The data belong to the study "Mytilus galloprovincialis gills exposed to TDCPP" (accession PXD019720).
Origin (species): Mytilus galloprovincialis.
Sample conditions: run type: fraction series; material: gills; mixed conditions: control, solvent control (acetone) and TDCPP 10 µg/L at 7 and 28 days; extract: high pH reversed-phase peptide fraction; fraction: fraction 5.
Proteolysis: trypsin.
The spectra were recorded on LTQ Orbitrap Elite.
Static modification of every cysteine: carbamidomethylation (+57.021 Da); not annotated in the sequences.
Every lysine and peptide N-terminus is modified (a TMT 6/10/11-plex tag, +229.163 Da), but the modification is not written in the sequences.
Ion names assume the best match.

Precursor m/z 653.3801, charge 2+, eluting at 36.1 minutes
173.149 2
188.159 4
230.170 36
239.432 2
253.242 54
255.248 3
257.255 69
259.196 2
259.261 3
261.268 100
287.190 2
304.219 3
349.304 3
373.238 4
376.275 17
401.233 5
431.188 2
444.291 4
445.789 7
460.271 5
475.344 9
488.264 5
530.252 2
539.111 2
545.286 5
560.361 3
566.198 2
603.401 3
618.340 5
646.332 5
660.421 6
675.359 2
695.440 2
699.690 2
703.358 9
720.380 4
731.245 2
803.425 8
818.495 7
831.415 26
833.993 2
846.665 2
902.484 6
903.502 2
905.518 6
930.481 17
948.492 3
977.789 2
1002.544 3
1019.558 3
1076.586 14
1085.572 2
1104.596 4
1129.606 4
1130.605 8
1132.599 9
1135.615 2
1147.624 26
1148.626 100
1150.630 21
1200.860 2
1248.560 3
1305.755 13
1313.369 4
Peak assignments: y1+ (376.275), y2+ (475.344), y3+ (603.401), y4+ (660.421), y6+ (818.495), y7+ (905.518), y8+ (1019.558), b1+ (287.190), b2+ (401.233), b3+ (488.264), b4+ (545.286), b5+ (646.332), b6+ (703.358), b7+ (831.415), b8+ (930.481), y8-NH3+ (1002.544), a1+ (259.196), a2+ (373.238), a3+ (460.271), a5+ (618.340), a6+ (675.359), a8+ (902.484), parent+ (1305.755), tag ion (230.170)
Rank 1: GNSGTGQVK
Certainty: confident, 99%
Modifications: only the fixed ones | Calculated mass: 1304.7454 Da | Backbone bonds with an ion: 8 of 8 | From protein: Integrin alpha 9 (MGAL_10B013679, A0A8B6HJY6) | Position in protein: 273-281 | Taxon: Mytilus galloprovincialis | Residues the ladder does not order: none